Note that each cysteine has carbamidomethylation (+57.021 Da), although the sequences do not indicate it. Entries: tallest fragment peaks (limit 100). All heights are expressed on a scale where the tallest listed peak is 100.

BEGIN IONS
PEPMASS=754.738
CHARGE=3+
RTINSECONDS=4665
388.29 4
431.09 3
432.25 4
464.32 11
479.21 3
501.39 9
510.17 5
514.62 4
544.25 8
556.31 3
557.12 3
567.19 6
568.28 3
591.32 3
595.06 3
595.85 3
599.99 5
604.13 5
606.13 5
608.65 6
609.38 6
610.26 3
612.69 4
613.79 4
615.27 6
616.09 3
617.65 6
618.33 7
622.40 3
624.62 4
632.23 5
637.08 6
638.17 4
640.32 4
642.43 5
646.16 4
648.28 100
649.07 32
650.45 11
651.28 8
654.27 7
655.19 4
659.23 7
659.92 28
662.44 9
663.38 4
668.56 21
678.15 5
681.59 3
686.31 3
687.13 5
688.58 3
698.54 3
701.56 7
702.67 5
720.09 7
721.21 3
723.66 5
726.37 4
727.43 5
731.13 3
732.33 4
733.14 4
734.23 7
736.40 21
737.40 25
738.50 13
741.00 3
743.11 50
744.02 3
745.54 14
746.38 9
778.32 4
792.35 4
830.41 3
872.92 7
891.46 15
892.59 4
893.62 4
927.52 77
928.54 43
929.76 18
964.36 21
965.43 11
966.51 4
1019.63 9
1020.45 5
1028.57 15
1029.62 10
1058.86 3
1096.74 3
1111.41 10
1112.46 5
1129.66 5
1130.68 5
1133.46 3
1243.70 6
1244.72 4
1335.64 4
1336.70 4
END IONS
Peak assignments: 927.52 -> y8+, 928.54 -> y8+ 13C, 668.56 -> b12++, 736.40 -> y13++, 1028.57 -> y9+, 891.46 -> b8+, 650.45 -> a6+, 464.32 -> y8++, 1029.62 -> y9+ 13C, 501.39 -> y4+, 1019.63 -> b9+, 1243.70 -> y11+, 1020.45 -> b9+ 13C, 1129.66 -> y10+, 792.35 -> b7+, 1335.64 -> b12+, 892.59 -> b8+ 13C, 388.29 -> y3+, 1244.72 -> y11+ 13C, 1336.70 -> b12+ 13C, 622.40 -> y11++, 830.41 -> y7+, 1133.46 -> b10+
Best hit: IGDKTYNVQNTTPESLILQK (0.99)
Mods: none
Calculated mass: 2261.1903 Da
Intensity explained: 32%
Cleavages seen: 9 of 19
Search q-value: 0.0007
From protein: UDP-N-acetylmuramoyl-L-alanyl-D-glutamate--2,6-diaminopimelate ligase (murE, A0A7V9Z4W7)
Species: Thermaerobacillus caldiproteolyticus
Neutral mass: 2261.192 Da
Order taken from the database: I1-N7, E14-L16, L18-K20

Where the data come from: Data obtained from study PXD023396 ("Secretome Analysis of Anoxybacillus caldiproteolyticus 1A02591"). The sample was sourced from Thermaerobacillus caldiproteolyticus. Culture supernatant after 12 h at 55°C in casein medium; proteins precipitated with TCA/acetone, denatured in guanidine-HCl, reduced, alkylated, trypsin digested, ZipTip C18 desalted; LC-MS/MS on LTQ Orbitrap Elite. Sample details: strain: 1A02591; material: culture supernatant (secretome); medium: casein medium (0.3% casein, 0.2% yeast extract, artificial seawater, pH 7.5); time: 12 h growth at 55°C; extract: TCA/acetone precipitated proteins, trypsin digest; genome: JAEILW000000000. enzyme=trypsin. Which instrument and fragmentation? LTQ Orbitrap Elite and CID. Low-resolution MS/MS; allow 0.5 m/z on fragment masses.